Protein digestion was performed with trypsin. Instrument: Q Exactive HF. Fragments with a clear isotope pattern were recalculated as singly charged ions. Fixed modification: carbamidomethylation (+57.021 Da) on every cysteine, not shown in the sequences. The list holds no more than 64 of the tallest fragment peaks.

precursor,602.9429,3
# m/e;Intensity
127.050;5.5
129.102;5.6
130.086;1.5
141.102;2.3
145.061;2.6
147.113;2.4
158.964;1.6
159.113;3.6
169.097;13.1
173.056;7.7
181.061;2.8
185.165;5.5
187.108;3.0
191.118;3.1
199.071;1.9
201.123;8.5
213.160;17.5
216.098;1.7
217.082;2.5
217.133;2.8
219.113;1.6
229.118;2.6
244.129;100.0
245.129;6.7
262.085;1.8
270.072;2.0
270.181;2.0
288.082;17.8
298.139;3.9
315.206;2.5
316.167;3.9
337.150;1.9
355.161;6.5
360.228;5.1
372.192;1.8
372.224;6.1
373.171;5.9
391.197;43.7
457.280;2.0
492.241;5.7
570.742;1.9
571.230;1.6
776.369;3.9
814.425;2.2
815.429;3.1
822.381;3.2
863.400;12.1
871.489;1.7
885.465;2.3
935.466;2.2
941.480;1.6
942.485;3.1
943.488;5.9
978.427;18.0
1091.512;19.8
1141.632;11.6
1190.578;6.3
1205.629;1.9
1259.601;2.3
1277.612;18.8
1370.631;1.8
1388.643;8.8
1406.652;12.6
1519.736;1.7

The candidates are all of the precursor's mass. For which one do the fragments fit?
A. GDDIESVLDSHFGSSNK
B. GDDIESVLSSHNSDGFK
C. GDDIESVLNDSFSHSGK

Option A: GDDIESVLDSHFGSSNK. b and y ions matched: 12 for A, 9 for B and 9 for C.

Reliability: 99%
Fragment assignments: y1-H2O = 129.10 | y1-NH3 = 130.09 | a2 = 145.06 | y1 = 147.11 | SV-CO internal = 159.11 | SV-H2O internal = 169.10 | b2 = 173.06 | VL-CO internal = 185.17 | SV internal = 187.11 | ES-H2O internal = 199.07 | DI-CO internal = 201.12 | VL internal = 213.16 | ES internal = 217.08 | DI internal = 229.12 | y2-NH3 = 244.13 | b3-H2O = 270.07 | b3 = 288.08 | y5 = 492.24 | y7 = 776.37 | y8 = 863.40 | y9 = 978.43 | y10 = 1091.51 | y11 = 1190.58 | y12-H2O = 1259.60 | y12 = 1277.61 | y13-H2O = 1388.64 | y13 = 1406.65 | y14 = 1519.74